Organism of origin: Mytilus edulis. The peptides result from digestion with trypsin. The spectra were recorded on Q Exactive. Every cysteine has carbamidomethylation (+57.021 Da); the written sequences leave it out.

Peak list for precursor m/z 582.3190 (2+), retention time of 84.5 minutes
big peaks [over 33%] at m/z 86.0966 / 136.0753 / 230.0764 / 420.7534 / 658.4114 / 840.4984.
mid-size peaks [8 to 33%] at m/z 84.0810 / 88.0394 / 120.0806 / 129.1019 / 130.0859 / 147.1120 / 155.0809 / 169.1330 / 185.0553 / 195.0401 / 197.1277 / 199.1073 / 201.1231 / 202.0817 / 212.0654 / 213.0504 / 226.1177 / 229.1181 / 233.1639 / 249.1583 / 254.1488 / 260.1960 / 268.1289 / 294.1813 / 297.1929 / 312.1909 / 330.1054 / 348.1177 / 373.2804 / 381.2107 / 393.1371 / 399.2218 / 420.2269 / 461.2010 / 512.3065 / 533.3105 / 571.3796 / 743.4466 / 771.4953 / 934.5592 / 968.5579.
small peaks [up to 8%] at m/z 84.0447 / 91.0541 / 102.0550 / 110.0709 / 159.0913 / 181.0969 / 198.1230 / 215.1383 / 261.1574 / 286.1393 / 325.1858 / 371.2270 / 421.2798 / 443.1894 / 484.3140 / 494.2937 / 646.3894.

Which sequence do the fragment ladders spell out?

Precursor: m/z 582.3190; charge: 2+; neutral mass: 1162.623 Da.

y series from the C-terminal end, starting value H2O + H+ (19.018):
y1 147.1120: +128.0942 = K
y2 260.1960: +113.0840 = L/I
y3 373.2804: +113.0844 = L/I
y5 571.3796: +198.0992 = tentatively P + T, order unknown
y6 658.4114: +87.0318 = S
y7 771.4953: +113.0839 = L/I
y8 934.5592: +163.0639 = Y
Whole peptide (MH+) minus the last y ion: 229.07 = tentatively D + N, order unknown

Series: b; read from: N-terminus; start: a proton (1.007):
b2 230.0764: +229.0691 = tentatively D + N, order unknown
b3 393.1371: +163.0607 = Y

What the steps support is [229.0691]YLS[198.0992]LLK; they leave the rest open. Each L may be isoleucine.

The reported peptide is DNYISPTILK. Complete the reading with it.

229.0691: DN, 229.070 by calculation
198.0992: PT, 198.100 by calculation
Peptide mass: 1162.623 Da (calculated).

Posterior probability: 99%
Assigned peaks: 147.11 = y1 | 260.20 = y2 | 373.28 = y3 | 571.38 = y5 | 658.41 = y6 | 771.50 = y7 | 934.56 = y8 | 230.08 = b2 | 393.14 = b3 | 129.10 = y1-18 | 130.09 = y1-17 | 212.07 = b2-18 | 213.05 = b2-17 | 88.04 = a1 | 202.08 = a2 | 181.10 = int. PT-18 | 197.13 = int. TI-18 | 199.11 = int. PT | 201.12 = int. IS | 215.14 = int. TI | 268.13 = int. SPT-18 | 286.14 = int. SPT | 294.18 = int. PTI-18 | 312.19 = int. PTI | 399.22 = int. ISPT | 84.08 = immonium K-17 | 86.10 = immonium L/I | 136.08 = immonium Y